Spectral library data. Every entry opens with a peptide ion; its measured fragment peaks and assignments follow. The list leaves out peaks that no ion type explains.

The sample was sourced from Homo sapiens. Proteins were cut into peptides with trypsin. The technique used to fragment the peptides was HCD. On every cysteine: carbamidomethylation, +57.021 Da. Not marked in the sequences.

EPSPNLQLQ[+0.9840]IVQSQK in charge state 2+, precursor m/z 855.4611
1396.775 216 = y12
1185.680 325 = y10
1072.598 712 = y9
1055.569 367 = y9-NH3
944.541 999 = y8
861.442 160 = b8-H2O
831.458 696 = y7
814.432 139 = y7-NH3
813.442 199 = y7-H2O
702.412 368 = y6
698.891 184 = y12^2
690.382 146 = y12-NH3^2
620.303 881 = b6-H2O
589.331 676 = y5
507.220 854 = b5-H2O
490.263 537 = y4
473.236 454 = y4-NH3
472.252 178 = y4-H2O
453.246 285 = internal PNLQ
412.217 191 = internal SPNL
362.203 956 = y3
325.186 467 = internal PNL
299.134 736 = internal SPN
296.124 194 = b3-H2O
275.171 189 = y2
258.145 268 = y2-NH3
257.161 202 = y2-H2O
242.150 163 = internal LQ
228.134 261 = internal NL
227.103 218 = b2
216.097 141 = internal QS
212.103 946 = internal PN
209.092 279 = b2-H2O
199.107 271 = a2
185.092 189 = internal PS
184.107 228 = internal PN-CO
167.081 184 = internal PS-H2O
157.097 257 = internal PS-CO
147.113 384 = y1
130.086 201 = y1-NH3
129.102 362 = y1-H2O
101.071 155 = immonium Q
Confidence in the match: 0.99

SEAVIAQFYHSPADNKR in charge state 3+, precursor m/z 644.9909
1433.695 36 = y12
1362.663 32 = y11
1234.600 132 = y10
1087.531 212 = y9
924.467 388 = y8
858.946 410 = y15^2
850.439 67 = y15-NH3^2
823.427 268 = y14^2
787.407 438 = y7
773.893 718 = y13^2
765.385 95 = y13-NH3^2
764.888 73 = y13-H2O^2
717.351 569 = y12^2
708.346 63 = y12-H2O^2
700.376 379 = y6
681.832 113 = y11^2
673.321 138 = y11-NH3^2
672.827 93 = y11-H2O^2
617.803 129 = y10^2
544.269 60 = y9^2
532.284 27 = y4
462.737 78 = y8^2
460.257 38 = internal IAQF
453.732 34 = y8-H2O^2
417.258 186 = y3
387.188 188 = b4
369.177 29 = b4-H2O
359.193 133 = a4
355.235 37 = internal AVIA
347.172 75 = internal AQF
313.187 94 = internal IAQ
288.120 845 = b3
284.197 74 = internal AVI
270.109 50 = b3-H2O
225.099 27 = internal HS
217.083 999 = b2
213.160 49 = internal VI
200.103 97 = internal AQ
189.088 549 = a2
185.165 75 = internal VI-CO
185.129 34 = internal IA
175.119 173 = y1
171.113 83 = internal AV
143.118 145 = internal AV-CO
136.076 69 = immonium Y
120.081 38 = immonium F
110.072 94 = immonium H
101.072 51 = immonium Q
Confidence in the match: 0.99

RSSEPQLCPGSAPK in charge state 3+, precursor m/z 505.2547
829.415 175 = y8
798.409 304 = b7
781.376 68 = b7-NH3
770.417 71 = a7
716.338 244 = y7
685.328 756 = b6
657.326 77 = a6
556.308 999 = y6
527.770 55 = y10^2
499.577 56 = parent-NH3^3
460.214 745 = b4
399.709 144 = b7^2
343.167 154 = b6^2
315.202 78 = y3
313.150 82 = internal PGSA
278.657 86 = y6^2
244.166 363 = y2
147.112 146 = y1
133.043 422 = immonium C(cam)
129.102 372 = y1-H2O
101.071 75 = immonium Q
Confidence in the match: 0.99

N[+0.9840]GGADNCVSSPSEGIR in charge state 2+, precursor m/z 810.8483
1205.560 148 = y11
1091.510 244 = y10
931.478 391 = y9
832.414 999 = y8
745.381 390 = y7
690.216 27 = b7
673.192 39 = b7-NH3
658.350 466 = y6
561.298 37 = y5
530.181 103 = b6
513.155 100 = b6-NH3
416.140 157 = b5
398.127 143 = b5-H2O
390.110 28 = internal DNC
345.224 215 = y3
301.114 99 = b4
283.102 34 = b4-H2O
275.079 32 = internal NC
273.119 117 = a4
244.092 44 = internal GAD
230.077 276 = b3
175.118 402 = y1
173.056 43 = b2
158.092 33 = y1-NH3
145.061 33 = a2
133.043 28 = immonium C(cam)
129.066 28 = internal GA
102.055 49 = immonium E
101.071 44 = internal GA-CO
Confidence in the match: 0.99